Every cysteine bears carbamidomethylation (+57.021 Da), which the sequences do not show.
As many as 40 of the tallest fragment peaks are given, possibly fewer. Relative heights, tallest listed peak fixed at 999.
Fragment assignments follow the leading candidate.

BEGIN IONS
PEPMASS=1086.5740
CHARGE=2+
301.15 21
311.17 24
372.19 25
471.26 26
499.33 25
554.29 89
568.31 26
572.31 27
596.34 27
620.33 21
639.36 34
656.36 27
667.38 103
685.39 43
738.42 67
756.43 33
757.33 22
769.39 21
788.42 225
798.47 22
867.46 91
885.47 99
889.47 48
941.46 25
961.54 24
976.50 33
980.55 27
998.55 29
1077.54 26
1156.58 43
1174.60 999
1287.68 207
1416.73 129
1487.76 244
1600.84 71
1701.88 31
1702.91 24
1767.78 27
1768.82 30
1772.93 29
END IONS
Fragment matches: 301.15: int. TQA | 311.17: b3-H2O | 372.19: int. TQAA | 471.26: b5 | 554.29: b6-H2O | 572.31: b6 | 620.33: y6 | 667.38: b7-H2O | 685.39: b7 | 738.42: b8-H2O | 756.43: b8 | 788.42: y8 | 867.46: b9-H2O | 885.47: b9 | 889.47: y9 | 976.50: y10 | 980.55: b10-H2O | 998.55: b10 | 1077.54: y11 | 1156.58: y12-H2O | 1174.60: y12 | 1287.68: y13 | 1416.73: y14 | 1487.76: y15 | 1600.84: y16 | 1701.88: y17 | 1772.93: y18
Sequences that fit: {"VTQAATLAEIPTSTPASDALSK": 0.99}
Modifications: none
Molecular formula: C93H158N24O35
Share of listed intensity explained: 89%
Bond coverage: 12 of 21
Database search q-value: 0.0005
Precursor neutral mass: 2171.133 Da
Order not shown by the fragments: V1-A4, P15-A16, S17-K22

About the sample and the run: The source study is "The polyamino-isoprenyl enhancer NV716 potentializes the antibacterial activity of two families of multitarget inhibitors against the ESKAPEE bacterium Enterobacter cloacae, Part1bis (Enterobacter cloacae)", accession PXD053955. The material is from Enterobacter cloacae. The protease here was trypsin. MS instrument: Q Exactive Plus. Peaks come from MaxQuant's processed lists, in which most multiply charged fragments are given as 1+.